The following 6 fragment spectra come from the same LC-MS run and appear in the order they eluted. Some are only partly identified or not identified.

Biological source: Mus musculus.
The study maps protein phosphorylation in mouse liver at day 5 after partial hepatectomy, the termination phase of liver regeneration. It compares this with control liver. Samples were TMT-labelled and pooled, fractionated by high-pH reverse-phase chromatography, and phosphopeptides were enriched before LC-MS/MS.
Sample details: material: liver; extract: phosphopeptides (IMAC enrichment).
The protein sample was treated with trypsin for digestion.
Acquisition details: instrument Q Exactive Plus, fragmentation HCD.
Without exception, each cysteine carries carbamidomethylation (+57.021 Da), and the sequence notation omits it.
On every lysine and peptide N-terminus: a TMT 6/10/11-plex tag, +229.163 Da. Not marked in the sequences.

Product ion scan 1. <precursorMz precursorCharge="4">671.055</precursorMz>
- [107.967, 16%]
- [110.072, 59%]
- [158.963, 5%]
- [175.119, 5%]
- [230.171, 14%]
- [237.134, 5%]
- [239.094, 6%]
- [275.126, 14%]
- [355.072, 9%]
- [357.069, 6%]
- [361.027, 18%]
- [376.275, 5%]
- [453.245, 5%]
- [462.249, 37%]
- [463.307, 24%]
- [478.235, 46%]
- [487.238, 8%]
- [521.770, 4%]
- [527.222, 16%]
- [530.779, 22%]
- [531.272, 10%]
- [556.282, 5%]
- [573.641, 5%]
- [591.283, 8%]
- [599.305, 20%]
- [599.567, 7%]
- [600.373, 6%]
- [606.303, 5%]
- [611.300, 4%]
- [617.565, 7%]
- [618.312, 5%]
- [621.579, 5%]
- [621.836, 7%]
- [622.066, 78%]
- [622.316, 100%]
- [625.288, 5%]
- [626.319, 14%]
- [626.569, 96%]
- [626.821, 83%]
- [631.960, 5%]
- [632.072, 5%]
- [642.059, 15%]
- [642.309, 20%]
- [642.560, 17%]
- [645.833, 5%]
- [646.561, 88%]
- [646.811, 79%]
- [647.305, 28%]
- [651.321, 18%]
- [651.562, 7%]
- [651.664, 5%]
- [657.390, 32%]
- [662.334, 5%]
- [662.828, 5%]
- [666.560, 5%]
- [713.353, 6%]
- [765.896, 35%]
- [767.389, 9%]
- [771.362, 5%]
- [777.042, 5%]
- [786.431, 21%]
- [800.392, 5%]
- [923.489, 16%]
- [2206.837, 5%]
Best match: SSS[Phospho]RPCS[Phospho]PVHHHHEGHSK [less likely, 30%]; or SS[Phospho]SRPCS[Phospho]PVHHHHEGHSK [less likely, 25%]; or S[Phospho]SSRPCS[Phospho]PVHHHHEGHSK [less likely, 25%]; or SS[Phospho]S[Phospho]RPCSPVHHHHEGHSK [less likely, 5%]
Same sequence; the site is what is uncertain.
Matched peaks, taking the likeliest candidate: 646.561 [prec-H3PO4^4+], 646.811 [prec-H3PO4^4+ M+1], 110.072 [H immonium], 462.249 [y6^2+], 765.896 [y11^2+], 657.390 [y4], 463.307 [y2], 530.779 [y7^2+], 786.431 [y5], 599.305 [y8^2+], 527.222 [b7-H3PO4^2+], 923.489 [y6], 230.171 [cleaved tag], 600.373 [y3], 625.288 [b9-H3PO4^2+], 376.275 [y1], 666.560 [prec-H2O^4+], 453.245 [y6-H2O^2+], 521.770 [y7-H2O^2+]

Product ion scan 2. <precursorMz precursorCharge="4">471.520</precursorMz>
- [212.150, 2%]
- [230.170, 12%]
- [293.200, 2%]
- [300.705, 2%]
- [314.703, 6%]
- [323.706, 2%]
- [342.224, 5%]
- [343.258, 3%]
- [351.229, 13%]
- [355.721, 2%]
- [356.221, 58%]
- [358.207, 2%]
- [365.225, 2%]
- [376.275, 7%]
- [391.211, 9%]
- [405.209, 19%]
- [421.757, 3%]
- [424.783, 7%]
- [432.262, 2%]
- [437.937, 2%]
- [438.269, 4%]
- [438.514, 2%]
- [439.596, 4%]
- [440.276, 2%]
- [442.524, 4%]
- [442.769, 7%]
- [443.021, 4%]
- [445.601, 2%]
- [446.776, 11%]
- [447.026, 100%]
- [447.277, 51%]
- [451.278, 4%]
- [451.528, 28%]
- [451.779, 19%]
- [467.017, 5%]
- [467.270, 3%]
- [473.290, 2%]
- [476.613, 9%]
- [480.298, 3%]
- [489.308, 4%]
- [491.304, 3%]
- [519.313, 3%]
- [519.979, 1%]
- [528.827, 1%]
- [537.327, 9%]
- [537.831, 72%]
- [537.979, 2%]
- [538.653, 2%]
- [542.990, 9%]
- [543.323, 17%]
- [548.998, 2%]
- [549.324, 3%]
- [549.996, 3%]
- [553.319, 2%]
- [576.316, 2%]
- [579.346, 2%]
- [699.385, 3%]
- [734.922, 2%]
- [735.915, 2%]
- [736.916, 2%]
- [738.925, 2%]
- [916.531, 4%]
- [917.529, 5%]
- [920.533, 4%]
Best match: LERT[Phospho]PEKDK [almost certain, 99%]
Monoisotopic mass: 1882.0534 Da | Intensity explained: 62% | Backbone bonds with an ion: 7 of 8
Matched peaks: 447.026 [prec-H3PO4^4+], 537.831 [y5^2+], 356.221 [b4-H3PO4^2+], 447.277 [prec-H3PO4^4+ M+1], 405.209 [b4^2+], 230.170 [cleaved tag], 424.783 [y3^2+], 376.275 [y1], 314.703 [b3^2+], 467.017 [prec-H2O^4+], 489.308 [y4^2+], 699.385 [internal-PEKD], 343.258 [b1], 467.270 [prec-H2O^4+ M+1], 480.298 [y4-H2O^2+], 491.304 [y2], 579.346 [y6-H3PO4^2+], 473.290 [y2-H2O], 528.827 [y5-H2O^2+]

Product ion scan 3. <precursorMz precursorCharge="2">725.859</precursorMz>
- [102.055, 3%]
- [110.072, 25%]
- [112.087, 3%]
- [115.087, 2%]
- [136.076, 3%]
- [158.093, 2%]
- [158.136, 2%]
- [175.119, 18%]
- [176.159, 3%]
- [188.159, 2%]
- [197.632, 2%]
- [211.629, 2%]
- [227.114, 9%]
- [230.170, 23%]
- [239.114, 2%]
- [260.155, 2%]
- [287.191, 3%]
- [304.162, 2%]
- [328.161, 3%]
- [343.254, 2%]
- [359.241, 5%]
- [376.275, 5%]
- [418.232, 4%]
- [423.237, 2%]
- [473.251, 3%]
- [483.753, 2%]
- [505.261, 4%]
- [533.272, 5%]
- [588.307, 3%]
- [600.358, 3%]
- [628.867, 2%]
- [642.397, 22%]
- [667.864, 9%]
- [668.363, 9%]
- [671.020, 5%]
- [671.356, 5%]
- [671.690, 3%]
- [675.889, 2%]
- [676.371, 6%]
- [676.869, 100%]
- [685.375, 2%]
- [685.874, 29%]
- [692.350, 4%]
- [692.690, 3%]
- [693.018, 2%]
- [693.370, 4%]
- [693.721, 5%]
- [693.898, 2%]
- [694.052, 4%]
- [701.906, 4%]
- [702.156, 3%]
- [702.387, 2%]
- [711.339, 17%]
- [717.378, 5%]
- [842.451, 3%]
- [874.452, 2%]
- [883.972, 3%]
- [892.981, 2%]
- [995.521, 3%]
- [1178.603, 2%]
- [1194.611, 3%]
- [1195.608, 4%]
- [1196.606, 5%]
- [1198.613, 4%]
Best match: GMSHS[Phospho]PSVALR [almost certain, 98%]
Monoisotopic mass: 1449.7002 Da | Intensity explained: 54% | Backbone bonds with an ion: 6 of 10
Matched peaks: 676.869 [prec-H3PO4^2+], 110.072 [H immonium], 230.170 [cleaved tag], 642.397 [y6], 175.119 [y1], 711.339 [b5-H3PO4], 533.272 [b9-H3PO4^2+], 359.241 [y3], 418.232 [b2], 505.261 [b3], 112.087 [R-NH3 immonium], 287.191 [b1], 158.093 [y1-NH3], 1178.603 [b10-H3PO4]

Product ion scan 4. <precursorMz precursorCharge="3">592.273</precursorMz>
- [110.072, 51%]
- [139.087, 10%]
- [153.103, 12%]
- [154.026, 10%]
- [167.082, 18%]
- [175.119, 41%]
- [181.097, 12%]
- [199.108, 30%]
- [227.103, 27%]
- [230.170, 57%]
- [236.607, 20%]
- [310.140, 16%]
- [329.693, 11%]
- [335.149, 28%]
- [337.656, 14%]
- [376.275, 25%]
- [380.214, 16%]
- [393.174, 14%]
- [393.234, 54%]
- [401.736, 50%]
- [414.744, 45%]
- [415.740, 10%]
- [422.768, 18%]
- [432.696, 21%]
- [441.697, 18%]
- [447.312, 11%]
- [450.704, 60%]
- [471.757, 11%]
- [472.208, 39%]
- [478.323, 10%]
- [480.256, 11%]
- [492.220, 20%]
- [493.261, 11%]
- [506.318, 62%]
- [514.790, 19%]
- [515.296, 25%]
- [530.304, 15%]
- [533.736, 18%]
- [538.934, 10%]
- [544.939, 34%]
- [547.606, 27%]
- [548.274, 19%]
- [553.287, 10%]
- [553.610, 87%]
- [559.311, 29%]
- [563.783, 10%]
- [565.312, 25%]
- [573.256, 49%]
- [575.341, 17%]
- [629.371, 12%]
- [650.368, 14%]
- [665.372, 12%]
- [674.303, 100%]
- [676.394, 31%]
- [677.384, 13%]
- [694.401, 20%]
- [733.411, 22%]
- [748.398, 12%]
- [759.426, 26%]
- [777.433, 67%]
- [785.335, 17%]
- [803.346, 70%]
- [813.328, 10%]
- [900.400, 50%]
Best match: YLSTT[Phospho]PETTHCR [highly likely, 90%]; or YLS[Phospho]TTPETTHCR [less likely, 5%]
Same sequence; the site is what is uncertain.
Monoisotopic mass: 1773.7960 Da | Intensity explained: 54% | Backbone bonds with an ion: 10 of 11
Matched peaks, taking the likeliest candidate: 674.303 [y5], 803.346 [y6], 777.433 [b5-H3PO4], 506.318 [b2], 450.704 [y7^2+], 230.170 [cleaved tag], 393.234 [b1], 110.072 [H immonium], 900.400 [y7], 573.256 [y4], 175.119 [y1], 472.208 [y3], 199.108 [internal-PE-CO], 335.149 [y2], 227.103 [internal-PE], 236.607 [y3^2+], 694.401 [b4], 492.220 [y8-H3PO4^2+], 441.697 [y7-H2O^2+], 785.335 [y6-H2O], 575.341 [b3-H2O], 393.174 [y6-H2O^2+], 337.656 [y5^2+], 478.323 [a2]

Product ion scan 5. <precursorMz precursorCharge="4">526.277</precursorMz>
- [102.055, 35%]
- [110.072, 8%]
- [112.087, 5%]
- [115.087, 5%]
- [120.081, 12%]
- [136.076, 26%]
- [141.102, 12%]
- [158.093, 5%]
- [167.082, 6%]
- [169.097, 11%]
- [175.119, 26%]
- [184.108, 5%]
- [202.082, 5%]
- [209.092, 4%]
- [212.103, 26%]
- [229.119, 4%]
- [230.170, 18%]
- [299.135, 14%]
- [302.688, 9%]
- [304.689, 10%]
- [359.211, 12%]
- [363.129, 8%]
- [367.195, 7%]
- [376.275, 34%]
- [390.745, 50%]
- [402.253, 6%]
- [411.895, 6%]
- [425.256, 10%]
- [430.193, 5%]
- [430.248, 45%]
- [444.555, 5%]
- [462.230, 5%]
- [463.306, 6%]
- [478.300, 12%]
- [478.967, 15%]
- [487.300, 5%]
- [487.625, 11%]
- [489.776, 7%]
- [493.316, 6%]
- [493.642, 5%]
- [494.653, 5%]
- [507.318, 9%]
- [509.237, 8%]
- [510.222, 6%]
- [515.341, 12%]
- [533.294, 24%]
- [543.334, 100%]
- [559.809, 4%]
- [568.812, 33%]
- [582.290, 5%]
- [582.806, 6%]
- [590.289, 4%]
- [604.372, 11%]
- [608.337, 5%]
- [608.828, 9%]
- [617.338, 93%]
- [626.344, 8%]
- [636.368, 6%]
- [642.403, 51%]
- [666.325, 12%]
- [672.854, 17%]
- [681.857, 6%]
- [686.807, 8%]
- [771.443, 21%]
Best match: EALVEPASES[Phospho]PRPALAR [almost certain, 99%]
Monoisotopic mass: 2101.0772 Da | Intensity explained: 63% | Backbone bonds with an ion: 8 of 16
Matched peaks: 543.334 [b3], 617.338 [y12-H3PO4^2+], 642.403 [b4], 390.745 [y7^2+], 430.248 [b2], 102.055 [E immonium], 568.812 [y11-H3PO4^2+], 175.119 [y1], 533.294 [y10-H3PO4^2+], 771.443 [b5], 230.170 [cleaved tag], 666.325 [y12^2+], 141.102 [internal-PA-CO], 359.211 [b1], 515.341 [a3], 169.097 [internal-PA], 425.256 [y8-H3PO4^2+], 489.776 [y9-H3PO4^2+], 681.857 [y13-H3PO4^2+], 402.253 [a2], 582.290 [y10^2+], 444.555 [y12^3+], 158.093 [y1-NH3], 112.087 [R-NH3 immonium], 229.119 [internal-VE]

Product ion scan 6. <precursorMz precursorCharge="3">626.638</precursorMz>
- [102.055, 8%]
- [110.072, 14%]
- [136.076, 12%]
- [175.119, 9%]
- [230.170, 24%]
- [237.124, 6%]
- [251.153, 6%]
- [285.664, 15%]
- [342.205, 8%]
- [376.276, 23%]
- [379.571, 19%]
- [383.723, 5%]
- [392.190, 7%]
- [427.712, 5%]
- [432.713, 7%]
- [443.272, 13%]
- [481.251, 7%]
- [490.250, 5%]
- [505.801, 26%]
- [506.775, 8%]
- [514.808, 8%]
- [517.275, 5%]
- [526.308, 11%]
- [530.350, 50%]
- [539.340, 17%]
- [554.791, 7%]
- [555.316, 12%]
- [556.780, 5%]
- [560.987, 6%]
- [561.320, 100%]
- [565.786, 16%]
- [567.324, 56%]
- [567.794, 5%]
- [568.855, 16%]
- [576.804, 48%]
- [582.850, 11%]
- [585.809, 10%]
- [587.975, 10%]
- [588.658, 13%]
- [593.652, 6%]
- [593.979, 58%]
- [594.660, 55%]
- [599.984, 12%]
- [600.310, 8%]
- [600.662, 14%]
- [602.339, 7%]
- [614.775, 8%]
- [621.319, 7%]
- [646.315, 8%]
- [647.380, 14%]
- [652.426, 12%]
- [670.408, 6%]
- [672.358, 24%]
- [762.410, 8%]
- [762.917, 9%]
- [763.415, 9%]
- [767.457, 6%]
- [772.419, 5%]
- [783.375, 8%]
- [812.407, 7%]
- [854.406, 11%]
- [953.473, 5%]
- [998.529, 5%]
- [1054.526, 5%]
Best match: MELS[Phospho]PSRAS[Phospho]PGK [highly likely, 90%]
Monoisotopic mass: 1876.8925 Da | Intensity explained: 25% | Backbone bonds with an ion: 4 of 11
Matched peaks: 593.979 [prec-H3PO4^3+], 530.350 [y3], 505.801 [y8-H3PO4^2+], 672.358 [b4-H3PO4], 230.170 [cleaved tag], 376.276 [y1], 506.775 [b7-H3PO4^2+], 102.055 [E immonium], 554.791 [y8^2+], 670.408 [y5-H3PO4], 490.250 [b2]